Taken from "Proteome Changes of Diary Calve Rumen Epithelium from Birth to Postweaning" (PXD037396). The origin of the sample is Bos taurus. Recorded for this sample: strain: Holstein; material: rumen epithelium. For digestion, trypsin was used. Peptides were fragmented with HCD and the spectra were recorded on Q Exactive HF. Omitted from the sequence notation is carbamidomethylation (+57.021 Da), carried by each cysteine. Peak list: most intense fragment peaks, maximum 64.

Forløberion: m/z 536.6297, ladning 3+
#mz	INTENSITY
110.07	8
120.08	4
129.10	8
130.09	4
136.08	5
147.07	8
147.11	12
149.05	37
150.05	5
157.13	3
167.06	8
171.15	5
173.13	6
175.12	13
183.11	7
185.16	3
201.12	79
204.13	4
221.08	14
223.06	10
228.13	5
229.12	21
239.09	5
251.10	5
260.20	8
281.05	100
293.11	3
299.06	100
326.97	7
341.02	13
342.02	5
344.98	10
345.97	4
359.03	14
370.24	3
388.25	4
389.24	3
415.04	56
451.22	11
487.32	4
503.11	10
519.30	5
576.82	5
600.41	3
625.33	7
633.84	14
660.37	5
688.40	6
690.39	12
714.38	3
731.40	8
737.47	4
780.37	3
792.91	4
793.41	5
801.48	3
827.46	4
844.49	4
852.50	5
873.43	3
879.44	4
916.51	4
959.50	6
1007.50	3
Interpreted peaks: 147.11 [y1] | 260.20 [y2] | 388.25 [y3] | 487.32 [y4] | 600.41 [y5] | 737.47 [y6] | 852.50 [y7] | 519.30 [y9^2+] | 576.82 [y10^2+] | 633.84 [y11^2+] | 690.39 [y12^2+] | 229.12 [b2] | 731.40 [b13^2+] | 129.10 [y1-H2O] | 130.09 [y1-NH3] | 625.33 [y11-NH3^2+] | 201.12 [a2] | 110.07 [H immonium]
Peptide call: DIINDGKDHLVQIK - firm, 99%
Elemental formula: C70H118N20O23
Calculated monoisotopic mass: 1606.8679 Da
Mass error: -0.4 ppm
Bonds covered: 11 of 13
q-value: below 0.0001
From protein: Laminin subunit alpha-3 (LAMA3, A0AAA9RWY8)
Position in protein: 2671-2684
Precursor neutral mass: 1606.867 Da